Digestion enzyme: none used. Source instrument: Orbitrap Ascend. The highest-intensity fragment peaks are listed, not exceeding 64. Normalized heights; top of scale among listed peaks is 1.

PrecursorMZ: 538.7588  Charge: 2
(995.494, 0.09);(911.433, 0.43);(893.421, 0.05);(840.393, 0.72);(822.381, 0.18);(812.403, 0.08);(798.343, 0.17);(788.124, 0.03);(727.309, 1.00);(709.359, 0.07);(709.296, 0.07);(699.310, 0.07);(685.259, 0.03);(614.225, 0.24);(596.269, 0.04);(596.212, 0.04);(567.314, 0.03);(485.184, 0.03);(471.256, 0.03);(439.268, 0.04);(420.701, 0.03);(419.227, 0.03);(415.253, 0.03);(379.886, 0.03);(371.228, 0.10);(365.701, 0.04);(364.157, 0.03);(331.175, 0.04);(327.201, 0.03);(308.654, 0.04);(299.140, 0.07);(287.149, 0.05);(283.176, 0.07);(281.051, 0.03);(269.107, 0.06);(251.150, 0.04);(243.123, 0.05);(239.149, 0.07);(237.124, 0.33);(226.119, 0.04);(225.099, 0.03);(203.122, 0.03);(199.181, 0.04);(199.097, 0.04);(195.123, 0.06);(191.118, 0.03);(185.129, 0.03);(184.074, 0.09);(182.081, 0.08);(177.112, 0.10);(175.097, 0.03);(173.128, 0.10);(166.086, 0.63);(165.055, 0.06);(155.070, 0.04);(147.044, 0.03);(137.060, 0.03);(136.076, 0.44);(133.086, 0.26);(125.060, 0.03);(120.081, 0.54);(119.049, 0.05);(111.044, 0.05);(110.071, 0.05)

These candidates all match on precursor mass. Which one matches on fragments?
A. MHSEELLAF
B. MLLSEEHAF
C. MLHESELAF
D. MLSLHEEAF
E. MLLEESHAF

A
Matched b and y ions by option: 10 for A, 5 for B, 7 for C, 5 for D and 5 for E.

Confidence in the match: 0.99
Fragment ions: imm. H 110.071; imm. F 120.081; y1 166.086; internal LA 185.129; internal HS 225.099; y2 237.124; b2 269.107; b6^2+ 364.157; b7^2+ 420.701; b4 485.184; b5-H2O 596.212; b5 614.225; a6 699.310; b6-H2O 709.296; b6 727.309; a7 812.403; b7-H2O 822.381; b7 840.393; b8-H2O 893.421; b8 911.433